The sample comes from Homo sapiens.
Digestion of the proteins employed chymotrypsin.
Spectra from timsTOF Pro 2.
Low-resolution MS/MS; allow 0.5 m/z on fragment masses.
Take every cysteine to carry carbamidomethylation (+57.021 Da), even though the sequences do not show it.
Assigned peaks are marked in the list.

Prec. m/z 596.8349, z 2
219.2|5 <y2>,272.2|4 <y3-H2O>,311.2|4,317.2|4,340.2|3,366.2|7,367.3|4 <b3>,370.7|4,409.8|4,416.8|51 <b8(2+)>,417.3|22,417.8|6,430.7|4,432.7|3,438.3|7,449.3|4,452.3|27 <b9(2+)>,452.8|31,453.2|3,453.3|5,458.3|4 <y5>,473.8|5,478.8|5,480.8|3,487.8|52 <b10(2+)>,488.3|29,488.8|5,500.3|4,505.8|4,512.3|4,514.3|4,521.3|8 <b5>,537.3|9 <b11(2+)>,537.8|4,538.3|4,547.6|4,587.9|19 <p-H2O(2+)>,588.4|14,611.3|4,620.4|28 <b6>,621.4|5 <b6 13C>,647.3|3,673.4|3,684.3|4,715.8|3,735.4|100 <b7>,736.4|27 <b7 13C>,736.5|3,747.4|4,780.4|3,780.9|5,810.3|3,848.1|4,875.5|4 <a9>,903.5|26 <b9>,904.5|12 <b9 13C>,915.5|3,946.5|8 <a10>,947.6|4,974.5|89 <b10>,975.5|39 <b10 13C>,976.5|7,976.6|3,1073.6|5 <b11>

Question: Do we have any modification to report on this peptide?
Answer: No, nothing to report.

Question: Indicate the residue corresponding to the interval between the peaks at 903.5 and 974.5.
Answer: Here the gap is 71.0, a match for alanine (A) with its residue mass of 71.0.

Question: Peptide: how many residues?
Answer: Number of residues: 12.

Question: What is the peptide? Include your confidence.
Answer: RLPPGVDPAAVT, 99%

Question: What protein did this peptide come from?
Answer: Heat shock protein beta-6 (HSPB6, O14558), residues 122 to 133.

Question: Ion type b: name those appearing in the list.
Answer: b3, b5, b6, b7, b8, b9, b10 and b11.